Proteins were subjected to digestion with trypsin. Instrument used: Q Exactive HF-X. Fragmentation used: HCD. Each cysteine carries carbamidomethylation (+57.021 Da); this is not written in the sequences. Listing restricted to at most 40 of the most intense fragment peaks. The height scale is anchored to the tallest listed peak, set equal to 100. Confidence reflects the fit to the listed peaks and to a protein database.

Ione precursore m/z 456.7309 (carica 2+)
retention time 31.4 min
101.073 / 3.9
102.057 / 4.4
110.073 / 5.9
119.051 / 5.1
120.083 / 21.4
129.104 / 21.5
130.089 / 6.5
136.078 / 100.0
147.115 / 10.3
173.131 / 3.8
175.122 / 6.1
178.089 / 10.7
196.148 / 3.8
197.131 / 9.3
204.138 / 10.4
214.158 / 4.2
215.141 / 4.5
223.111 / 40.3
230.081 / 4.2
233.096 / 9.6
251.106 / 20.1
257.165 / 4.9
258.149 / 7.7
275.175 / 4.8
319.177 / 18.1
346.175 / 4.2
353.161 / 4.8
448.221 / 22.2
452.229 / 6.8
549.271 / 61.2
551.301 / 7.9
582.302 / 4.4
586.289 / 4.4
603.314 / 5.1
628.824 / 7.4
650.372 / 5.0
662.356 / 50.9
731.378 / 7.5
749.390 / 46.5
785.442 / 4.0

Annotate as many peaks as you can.
imm. E 102.057; imm. Y 136.078; y1 175.122; internal LT-H2O 197.131; internal LT 215.141; a2 223.111; b2-H2O 233.096; b2 251.106; y3 319.177; y4 448.221; y5 549.271; y6 662.356; y7-H2O 731.378; y7 749.390

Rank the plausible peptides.
  YSLTESGR	confident, 99%

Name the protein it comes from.
Putative transcriptional regulator (MarR family) (BTBSAS_280001, A0A1D2LNV3, Brochothrix thermosphacta), residues 97 to 104.

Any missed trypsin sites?
Missed cleavages: none.